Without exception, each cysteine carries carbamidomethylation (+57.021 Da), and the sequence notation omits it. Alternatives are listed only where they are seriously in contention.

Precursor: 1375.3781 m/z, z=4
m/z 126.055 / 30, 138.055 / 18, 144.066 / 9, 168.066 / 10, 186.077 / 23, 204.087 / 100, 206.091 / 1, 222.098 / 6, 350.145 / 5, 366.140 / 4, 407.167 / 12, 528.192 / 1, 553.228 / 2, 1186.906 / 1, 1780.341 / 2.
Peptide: no confident match
Neutral mass: 5497.483 Da

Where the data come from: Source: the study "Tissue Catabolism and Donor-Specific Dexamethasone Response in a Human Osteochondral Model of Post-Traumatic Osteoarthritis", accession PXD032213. The sample under study is from Homo sapiens. Recorded for this sample: material: articular cartilage; clinical group: normal (Collins grade 0-1); treatment: no treatment; time: 21 days culture; medium: low-glucose phenol red-free DMEM. Proteins were proteolysed with trypsin. Mass spectrometer: Q Exactive HF-X. Fragmentation method: HCD.